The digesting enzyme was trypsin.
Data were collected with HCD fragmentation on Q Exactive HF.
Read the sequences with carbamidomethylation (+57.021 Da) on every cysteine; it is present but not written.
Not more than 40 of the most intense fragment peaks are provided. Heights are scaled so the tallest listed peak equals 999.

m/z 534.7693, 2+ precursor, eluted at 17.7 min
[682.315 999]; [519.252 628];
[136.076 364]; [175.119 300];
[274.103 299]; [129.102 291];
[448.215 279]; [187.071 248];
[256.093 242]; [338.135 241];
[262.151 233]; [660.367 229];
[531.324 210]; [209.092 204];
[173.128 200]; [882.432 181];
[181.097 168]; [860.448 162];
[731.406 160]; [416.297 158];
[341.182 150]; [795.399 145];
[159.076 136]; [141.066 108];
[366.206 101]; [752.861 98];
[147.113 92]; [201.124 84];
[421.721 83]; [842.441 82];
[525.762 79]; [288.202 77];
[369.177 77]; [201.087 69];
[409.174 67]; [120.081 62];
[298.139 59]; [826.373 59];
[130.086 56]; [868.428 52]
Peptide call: (-17.03)-QPEAEDKIR (confidence 0.99)
PTMs: cyclisation to pyroglutamate on the N-terminus; Elemental formula: C45H73N13O17; Calculated mass: 1067.5247 Da; Explained intensity: 32%; Bonds covered: 7 of 8; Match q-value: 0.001; Neutral mass: 1067.524 Da; Stretches of unproven order: Q1-P2
Ions assigned: 175.119 y(1) | 181.097 a(2) | 209.092 b(2) | 288.202 y(2) | 298.139 internal PEA | 338.135 b(3) | 366.206 y(6)++ | 409.174 b(4) | 416.297 y(3) | 421.721 y(7)-H2O++ | 525.762 prec-H2O++ | 531.324 y(4) | 660.367 y(5) | 731.406 y(6) | 842.441 y(7)-H2O | 860.448 y(7)